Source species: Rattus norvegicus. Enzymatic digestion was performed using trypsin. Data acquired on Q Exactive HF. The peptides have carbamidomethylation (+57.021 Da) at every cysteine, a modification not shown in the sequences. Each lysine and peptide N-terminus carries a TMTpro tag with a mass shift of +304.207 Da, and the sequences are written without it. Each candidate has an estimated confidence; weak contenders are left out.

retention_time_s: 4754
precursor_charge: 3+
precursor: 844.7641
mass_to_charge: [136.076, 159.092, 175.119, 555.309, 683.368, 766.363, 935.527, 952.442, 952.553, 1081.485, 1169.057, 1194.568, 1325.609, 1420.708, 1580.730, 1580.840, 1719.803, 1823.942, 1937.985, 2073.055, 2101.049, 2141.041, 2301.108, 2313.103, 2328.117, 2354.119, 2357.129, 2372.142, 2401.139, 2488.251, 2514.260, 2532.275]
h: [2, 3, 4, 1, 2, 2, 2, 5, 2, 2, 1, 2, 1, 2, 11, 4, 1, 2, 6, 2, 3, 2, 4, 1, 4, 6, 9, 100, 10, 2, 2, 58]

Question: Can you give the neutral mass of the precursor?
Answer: 2531.270 Da, obtained as 3 × (m/z − 1.00728).

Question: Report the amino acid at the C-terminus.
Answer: Arginine (R).

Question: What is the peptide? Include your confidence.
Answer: SYQLRPGTMIEWGNYWAR
Probability correct: 0.99
Not ruled out: none close

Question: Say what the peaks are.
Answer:
* 2532.275 = precursor
* 1580.730 = y13
* 1937.985 = b14
* 952.442 = y7
* 175.119 = y1
* 1580.840 = b11
* 159.092 = W immonium
* 2101.049 = b15
* 1081.485 = y8
* 683.368 = b3
* 136.076 = Y immonium
* 935.527 = b5-NH3
* 1823.942 = b13
* 952.553 = b5
* 766.363 = y6
* 1194.568 = y9
* 2073.055 = a15
* 2141.041 = y17
* 1325.609 = y10
* 1719.803 = y14-NH3
* 555.309 = b2

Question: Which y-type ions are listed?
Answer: y1, y6, y7, y8, y9, y10, y13 and y17.

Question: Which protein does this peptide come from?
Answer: Glioblastoma amplified sequence (Nipsnap2, Q5RK08), residues 186 to 203; number of other genes with the same peptide: 1.